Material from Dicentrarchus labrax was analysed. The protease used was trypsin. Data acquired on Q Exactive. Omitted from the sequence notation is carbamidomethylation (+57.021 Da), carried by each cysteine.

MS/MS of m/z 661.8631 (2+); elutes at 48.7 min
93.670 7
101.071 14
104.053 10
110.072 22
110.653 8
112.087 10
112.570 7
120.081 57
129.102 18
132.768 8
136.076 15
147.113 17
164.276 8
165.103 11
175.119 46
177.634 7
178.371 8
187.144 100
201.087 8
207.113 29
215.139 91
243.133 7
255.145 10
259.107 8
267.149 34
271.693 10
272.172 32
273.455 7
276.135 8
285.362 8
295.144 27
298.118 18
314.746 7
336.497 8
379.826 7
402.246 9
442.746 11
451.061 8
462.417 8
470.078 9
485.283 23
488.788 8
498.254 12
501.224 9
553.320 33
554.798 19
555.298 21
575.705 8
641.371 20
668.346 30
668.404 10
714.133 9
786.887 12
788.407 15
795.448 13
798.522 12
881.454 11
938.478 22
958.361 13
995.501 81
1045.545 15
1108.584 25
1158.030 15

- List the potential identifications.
  TLLGGGGVDGAIHR
Probability correct: 0.99
Runners-up: -

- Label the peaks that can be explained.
  m/z 187.144: a2
m/z 215.139: b2
m/z 995.501: y11
m/z 175.119: y1
m/z 553.320: y5
m/z 668.346: y6
m/z 1108.584: y12
m/z 938.478: y10
m/z 110.072: H immonium
m/z 555.298: y12++ 13C
m/z 554.798: y12++
m/z 498.254: y11++
m/z 881.454: y9
m/z 112.087: R-NH3 immonium

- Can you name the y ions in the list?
  y1, y5, y6, y9, y10, y11 and y12.

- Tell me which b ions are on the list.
  b2.